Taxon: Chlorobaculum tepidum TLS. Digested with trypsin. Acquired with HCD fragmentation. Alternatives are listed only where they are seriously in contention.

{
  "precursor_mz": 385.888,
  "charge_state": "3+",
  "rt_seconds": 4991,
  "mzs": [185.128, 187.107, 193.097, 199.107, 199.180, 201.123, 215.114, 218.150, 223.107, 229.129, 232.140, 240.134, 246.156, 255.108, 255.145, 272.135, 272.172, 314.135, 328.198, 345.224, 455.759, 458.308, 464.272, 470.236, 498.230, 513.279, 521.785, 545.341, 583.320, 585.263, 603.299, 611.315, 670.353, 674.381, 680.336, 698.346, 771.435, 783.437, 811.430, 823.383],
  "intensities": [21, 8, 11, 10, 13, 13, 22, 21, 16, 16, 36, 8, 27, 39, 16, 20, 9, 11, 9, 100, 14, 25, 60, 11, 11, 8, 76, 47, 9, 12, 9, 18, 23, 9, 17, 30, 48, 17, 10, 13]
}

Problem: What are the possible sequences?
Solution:
1) IDRPESLLGR (confident)

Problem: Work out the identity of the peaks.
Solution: 201.123 (a2), 215.114 (y2-NH3), 232.140 (y2), 272.135 (int DR), 314.135 (int PES), 328.198 (y3-NH3), 345.224 (y3), 455.759 (y8-NH3++), 458.308 (y4), 464.272 (y8++), 470.236 (int RPES), 498.230 (int DRPE), 521.785 (y9++), 545.341 (y5), 583.320 (a5), 611.315 (b5), 670.353 (a6), 674.381 (y6), 680.336 (b6-H2O), 698.346 (b6), 771.435 (y7), 783.437 (a7), 811.430 (b7)

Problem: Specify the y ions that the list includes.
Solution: y2, y3, y4, y5, y6, y7, y8 and y9.

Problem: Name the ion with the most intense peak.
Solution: The signal at m/z 345.224 corresponds to y3, namely the last 3 residues (LGR), charge 1+.

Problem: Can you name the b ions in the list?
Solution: b5, b6 and b7.